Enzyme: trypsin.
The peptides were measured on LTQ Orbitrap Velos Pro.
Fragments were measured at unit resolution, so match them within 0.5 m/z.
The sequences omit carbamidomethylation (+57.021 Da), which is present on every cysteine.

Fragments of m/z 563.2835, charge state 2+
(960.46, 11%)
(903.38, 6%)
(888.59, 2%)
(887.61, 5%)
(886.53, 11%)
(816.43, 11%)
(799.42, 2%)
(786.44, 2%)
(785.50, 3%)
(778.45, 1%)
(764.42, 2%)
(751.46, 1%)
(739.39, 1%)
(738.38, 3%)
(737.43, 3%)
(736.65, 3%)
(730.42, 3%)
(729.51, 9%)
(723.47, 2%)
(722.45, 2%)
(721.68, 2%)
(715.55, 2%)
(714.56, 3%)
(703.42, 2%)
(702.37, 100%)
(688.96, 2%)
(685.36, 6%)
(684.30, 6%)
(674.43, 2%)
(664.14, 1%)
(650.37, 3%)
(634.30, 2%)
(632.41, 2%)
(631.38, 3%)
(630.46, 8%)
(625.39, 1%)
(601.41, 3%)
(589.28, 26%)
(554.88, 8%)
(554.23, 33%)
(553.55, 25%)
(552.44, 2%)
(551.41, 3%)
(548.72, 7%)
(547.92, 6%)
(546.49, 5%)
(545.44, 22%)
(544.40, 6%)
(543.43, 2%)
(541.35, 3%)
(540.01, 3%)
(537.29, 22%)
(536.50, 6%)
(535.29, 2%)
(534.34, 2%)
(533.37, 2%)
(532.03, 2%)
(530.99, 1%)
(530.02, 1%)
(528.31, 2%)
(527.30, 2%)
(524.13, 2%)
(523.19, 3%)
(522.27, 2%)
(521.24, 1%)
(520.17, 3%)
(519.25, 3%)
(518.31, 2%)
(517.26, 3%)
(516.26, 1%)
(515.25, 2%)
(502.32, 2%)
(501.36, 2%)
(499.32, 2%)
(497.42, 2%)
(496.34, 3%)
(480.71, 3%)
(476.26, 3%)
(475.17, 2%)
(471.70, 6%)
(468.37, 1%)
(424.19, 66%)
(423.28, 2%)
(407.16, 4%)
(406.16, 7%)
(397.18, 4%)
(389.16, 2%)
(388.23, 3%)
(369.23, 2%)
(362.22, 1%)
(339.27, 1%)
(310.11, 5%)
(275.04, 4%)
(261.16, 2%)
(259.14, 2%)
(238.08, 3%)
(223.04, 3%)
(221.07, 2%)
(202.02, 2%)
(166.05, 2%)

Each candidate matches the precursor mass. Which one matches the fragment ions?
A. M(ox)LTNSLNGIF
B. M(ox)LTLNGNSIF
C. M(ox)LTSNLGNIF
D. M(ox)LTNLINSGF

The peptide is M(ox)LTNLINSGF (D).

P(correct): 99%
Assignments:
223.04	y2
310.11	y3
424.19	y4
537.29	y5
650.37	y6
764.42	y7
476.26	b4
589.28	b5
702.37	b6
816.43	b7
903.38	b8
960.46	b9
406.16	y4-H2O
519.25	y5-H2O
684.30	b6-H2O
685.36	b6-NH3
886.53	b8-NH3
554.23	prec-H2O^2
703.42	b6 iso1
887.61	b8-NH3 iso1